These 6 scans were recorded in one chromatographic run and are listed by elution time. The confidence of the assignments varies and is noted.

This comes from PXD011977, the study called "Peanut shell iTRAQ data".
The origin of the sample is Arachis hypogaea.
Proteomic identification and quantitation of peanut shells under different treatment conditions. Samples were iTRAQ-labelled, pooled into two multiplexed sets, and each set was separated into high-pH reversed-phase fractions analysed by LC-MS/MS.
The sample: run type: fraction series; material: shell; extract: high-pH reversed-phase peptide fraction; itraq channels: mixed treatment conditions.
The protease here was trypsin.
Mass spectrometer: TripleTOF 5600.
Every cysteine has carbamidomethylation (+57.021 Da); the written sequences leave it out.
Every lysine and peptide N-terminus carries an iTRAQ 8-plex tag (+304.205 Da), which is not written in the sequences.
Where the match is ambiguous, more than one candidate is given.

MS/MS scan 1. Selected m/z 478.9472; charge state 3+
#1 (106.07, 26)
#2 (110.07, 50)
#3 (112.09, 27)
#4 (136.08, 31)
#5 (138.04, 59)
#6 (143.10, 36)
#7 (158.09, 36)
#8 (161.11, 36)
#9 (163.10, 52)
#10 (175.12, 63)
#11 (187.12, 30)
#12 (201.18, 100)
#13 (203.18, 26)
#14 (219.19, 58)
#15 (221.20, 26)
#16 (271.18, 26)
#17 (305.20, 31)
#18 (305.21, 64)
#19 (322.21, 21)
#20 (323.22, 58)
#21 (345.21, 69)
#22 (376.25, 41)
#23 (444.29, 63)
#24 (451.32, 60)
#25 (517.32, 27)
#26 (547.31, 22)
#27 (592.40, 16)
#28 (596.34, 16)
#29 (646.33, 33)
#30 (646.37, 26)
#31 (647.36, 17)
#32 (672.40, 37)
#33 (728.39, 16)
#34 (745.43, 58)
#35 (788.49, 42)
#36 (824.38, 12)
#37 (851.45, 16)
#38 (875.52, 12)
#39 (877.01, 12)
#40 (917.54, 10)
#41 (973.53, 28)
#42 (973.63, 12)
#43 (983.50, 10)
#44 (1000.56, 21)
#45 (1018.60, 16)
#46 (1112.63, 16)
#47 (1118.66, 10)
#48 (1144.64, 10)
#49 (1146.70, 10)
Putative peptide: RIDVETQLR via the M+1 peak
Probability: 99%
Ion assignments: {"112.09": "imm. R-NH3", "158.09": "y1-NH3", "175.12": "y1", "271.18": "y2-NH3", "305.21": "intact tag", "345.21": "b3++", "517.32": "y4", "646.33": "y5", "672.40": "b3-NH3", "728.39": "y6-NH3", "745.43": "y6", "788.49": "b4", "917.54": "b5", "973.53": "y8", "1000.56": "b6-H2O", "1018.60": "b6"}

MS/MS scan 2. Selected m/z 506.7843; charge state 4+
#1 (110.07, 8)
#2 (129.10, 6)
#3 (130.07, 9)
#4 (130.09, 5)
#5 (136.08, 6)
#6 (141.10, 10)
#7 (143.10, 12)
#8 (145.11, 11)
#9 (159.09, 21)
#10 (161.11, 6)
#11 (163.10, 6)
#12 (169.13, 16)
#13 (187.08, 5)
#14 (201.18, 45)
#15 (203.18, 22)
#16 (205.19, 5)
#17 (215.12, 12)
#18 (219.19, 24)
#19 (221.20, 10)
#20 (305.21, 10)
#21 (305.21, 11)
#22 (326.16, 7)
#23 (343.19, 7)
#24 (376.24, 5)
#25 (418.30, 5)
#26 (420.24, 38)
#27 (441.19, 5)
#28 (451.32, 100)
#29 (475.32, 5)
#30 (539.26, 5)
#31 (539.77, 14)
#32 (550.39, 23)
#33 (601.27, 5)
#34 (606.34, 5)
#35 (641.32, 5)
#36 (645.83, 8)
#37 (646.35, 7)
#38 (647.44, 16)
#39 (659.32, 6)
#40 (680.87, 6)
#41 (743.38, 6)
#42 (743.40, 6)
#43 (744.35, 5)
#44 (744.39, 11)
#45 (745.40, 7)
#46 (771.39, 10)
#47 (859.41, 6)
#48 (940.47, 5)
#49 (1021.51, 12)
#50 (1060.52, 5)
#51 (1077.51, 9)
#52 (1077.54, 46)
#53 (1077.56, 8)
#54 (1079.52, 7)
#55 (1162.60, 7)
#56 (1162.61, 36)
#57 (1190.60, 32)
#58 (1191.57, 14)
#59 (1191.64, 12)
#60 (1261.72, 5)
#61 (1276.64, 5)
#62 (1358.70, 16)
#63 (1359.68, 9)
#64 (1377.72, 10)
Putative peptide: DWREEGIVSPVK via the M+1 peak
Probability: 99%
Ion assignments: {"159.09": "imm. W", "305.21": "intact tag", "343.19": "internal WR", "420.24": "b1", "451.32": "y1", "539.26": "b6++", "539.77": "b6++ isotope", "550.39": "y2", "601.27": "internal WREE", "606.34": "b2", "647.44": "y3", "744.39": "b3-H2O", "745.40": "b3-NH3", "1060.52": "b6-NH3", "1077.54": "b6", "1162.61": "a7", "1190.60": "b7", "1261.72": "y9", "1358.70": "b9-H2O", "1359.68": "b9-NH3"}

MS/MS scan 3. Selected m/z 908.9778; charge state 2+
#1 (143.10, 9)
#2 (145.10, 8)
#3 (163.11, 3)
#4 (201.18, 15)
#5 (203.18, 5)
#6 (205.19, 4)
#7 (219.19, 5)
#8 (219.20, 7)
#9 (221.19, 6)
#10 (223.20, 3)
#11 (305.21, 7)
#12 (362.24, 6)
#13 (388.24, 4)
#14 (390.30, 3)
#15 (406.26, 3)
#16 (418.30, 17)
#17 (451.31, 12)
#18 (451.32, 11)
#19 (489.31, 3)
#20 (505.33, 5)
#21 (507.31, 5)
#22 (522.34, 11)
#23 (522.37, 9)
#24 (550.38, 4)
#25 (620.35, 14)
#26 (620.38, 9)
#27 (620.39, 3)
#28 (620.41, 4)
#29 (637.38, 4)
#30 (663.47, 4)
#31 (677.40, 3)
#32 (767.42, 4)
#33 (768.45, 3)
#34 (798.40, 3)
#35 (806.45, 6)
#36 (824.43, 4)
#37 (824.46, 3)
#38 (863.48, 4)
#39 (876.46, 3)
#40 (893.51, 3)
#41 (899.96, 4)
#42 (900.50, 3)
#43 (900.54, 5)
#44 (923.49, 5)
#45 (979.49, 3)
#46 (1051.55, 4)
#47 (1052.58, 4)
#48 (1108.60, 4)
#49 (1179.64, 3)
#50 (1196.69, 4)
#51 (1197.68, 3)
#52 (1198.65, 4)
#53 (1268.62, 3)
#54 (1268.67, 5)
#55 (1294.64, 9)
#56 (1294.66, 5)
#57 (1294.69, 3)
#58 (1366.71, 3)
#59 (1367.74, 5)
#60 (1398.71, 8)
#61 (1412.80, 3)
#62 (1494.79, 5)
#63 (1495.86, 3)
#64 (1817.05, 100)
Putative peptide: LSDFGVQGADAK via the M+1 peak
Probability: 90%
Ion assignments: {"305.21": "intact tag", "390.30": "a1", "418.30": "b1", "451.32": "y1", "505.33": "b2", "522.37": "y2", "620.35": "b3", "637.38": "y3", "767.42": "b4", "806.45": "b5-H2O", "824.46": "b5", "876.46": "y6-NH3", "893.51": "y6", "899.96": "prec-NH3++", "923.49": "b6", "1051.55": "b7", "1108.60": "b8", "1179.64": "b9", "1196.69": "y9", "1294.66": "b10", "1398.71": "y11"}

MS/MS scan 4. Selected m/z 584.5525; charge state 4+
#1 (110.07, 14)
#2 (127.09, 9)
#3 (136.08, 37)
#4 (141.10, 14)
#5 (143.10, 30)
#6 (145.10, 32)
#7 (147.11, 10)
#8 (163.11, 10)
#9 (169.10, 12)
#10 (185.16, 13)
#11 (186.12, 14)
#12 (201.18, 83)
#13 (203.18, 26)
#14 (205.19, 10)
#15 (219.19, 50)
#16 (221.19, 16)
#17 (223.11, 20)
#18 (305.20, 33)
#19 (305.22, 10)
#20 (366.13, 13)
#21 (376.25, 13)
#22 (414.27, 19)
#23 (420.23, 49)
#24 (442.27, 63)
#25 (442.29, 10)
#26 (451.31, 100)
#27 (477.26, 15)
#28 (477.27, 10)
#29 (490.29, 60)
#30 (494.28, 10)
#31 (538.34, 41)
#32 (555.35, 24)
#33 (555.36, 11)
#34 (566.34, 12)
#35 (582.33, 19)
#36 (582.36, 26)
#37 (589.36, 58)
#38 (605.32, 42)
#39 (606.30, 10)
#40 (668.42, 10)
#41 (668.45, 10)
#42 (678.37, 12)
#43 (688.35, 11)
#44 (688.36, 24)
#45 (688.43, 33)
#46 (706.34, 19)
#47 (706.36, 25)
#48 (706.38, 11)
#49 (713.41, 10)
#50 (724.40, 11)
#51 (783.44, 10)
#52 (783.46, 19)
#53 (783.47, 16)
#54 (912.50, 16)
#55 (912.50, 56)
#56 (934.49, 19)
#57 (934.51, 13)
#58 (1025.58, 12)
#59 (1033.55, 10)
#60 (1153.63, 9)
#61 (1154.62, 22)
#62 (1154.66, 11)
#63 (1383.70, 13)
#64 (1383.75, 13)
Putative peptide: HILDEIEN(deam)GGPAAMMK
Probability: 75%
Other possibilities: HILDEIENGGPAAMMK via the M+1 peak - 15%
Deamidation and a 13C precursor both add about 1 Da.
Ion assignments for the first candidate: {"110.07": "imm. H", "414.27": "a1", "442.27": "b1", "451.31": "y1", "555.36": "b2", "582.36": "y2", "668.45": "b3", "713.41": "y3", "783.47": "b4", "912.50": "b5", "1025.58": "b6", "1154.62": "b7", "1383.70": "b10"}

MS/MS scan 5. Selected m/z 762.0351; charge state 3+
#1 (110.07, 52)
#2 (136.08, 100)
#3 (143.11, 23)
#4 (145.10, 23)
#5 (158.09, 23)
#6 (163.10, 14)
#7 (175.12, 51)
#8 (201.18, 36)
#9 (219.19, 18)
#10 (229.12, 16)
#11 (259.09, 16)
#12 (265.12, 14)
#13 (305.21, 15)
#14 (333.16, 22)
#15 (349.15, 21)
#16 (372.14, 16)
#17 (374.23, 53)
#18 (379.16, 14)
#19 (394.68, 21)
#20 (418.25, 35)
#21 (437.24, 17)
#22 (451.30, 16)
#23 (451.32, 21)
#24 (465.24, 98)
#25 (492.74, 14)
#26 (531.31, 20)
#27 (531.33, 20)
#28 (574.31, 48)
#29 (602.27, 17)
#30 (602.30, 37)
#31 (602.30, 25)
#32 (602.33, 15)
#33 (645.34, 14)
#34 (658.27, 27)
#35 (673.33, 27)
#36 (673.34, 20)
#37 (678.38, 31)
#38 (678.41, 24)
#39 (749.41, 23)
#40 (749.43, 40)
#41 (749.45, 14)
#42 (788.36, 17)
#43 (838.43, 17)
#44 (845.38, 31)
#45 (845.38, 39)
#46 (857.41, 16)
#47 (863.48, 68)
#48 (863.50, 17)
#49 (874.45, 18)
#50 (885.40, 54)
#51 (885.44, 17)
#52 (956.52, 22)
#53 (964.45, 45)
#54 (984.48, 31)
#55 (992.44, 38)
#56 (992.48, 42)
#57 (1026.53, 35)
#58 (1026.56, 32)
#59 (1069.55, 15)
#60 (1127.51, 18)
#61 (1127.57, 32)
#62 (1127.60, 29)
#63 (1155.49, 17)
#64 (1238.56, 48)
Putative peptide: CHAN(deam)GFYTYNAFITAAR via the M+2 peak
Probability: 90%
Ion assignments: {"110.07": "imm. H", "136.08": "imm. Y", "158.09": "y1-NH3", "175.12": "y1", "229.12": "y2-NH3", "265.12": "internal YT", "305.21": "intact tag", "333.16": "internal NAF", "349.15": "internal YNA", "379.16": "internal TYN", "394.68": "b4++", "418.25": "y4", "437.24": "a1", "465.24": "b1", "531.33": "y5", "574.31": "a2", "602.30": "b2", "645.34": "a3", "673.34": "b3", "678.38": "y6", "749.43": "y7", "788.36": "b4", "845.38": "b5", "863.48": "y8", "964.45": "a6", "992.44": "b6", "1026.53": "y9", "1127.51": "a7", "1127.60": "y10", "1155.49": "b7", "1238.56": "b8-H2O"}

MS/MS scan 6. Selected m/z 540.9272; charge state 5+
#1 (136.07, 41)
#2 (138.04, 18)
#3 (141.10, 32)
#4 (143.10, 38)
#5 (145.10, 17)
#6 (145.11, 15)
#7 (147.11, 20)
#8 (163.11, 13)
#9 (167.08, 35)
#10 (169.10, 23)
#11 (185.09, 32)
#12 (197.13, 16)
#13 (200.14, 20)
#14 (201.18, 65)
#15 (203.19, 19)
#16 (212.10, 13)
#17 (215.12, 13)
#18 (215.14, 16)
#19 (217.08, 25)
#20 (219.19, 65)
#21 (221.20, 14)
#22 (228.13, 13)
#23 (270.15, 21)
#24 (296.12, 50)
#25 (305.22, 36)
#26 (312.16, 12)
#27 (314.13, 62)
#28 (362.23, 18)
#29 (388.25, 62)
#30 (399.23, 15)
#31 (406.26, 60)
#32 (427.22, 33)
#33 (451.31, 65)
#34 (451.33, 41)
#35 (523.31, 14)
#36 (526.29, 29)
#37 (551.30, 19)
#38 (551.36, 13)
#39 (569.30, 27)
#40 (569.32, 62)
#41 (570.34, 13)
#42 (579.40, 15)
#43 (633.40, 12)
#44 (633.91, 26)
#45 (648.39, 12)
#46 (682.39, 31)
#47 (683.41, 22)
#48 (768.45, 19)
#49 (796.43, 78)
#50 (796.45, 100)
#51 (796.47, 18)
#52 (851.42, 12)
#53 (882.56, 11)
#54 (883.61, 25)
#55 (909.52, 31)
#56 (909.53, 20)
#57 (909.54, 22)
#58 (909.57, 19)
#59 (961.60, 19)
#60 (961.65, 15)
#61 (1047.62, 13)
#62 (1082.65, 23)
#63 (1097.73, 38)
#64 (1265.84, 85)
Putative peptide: TYLNLPSEIVPATLKK via the M+1 peak
Probability: 99%
Ion assignments: {"136.07": "imm. Y", "296.12": "internal PSE-H2O", "305.22": "intact tag", "314.13": "internal PSE", "406.26": "b1", "427.22": "internal LPSE", "451.31": "y1", "526.29": "internal PSEIV", "551.30": "b2-H2O", "569.32": "b2", "633.40": "y6++", "633.91": "y6++ isotope", "682.39": "b3", "768.45": "a4", "796.45": "b4", "883.61": "y2", "909.53": "b5", "1097.73": "y4", "1265.84": "y6"}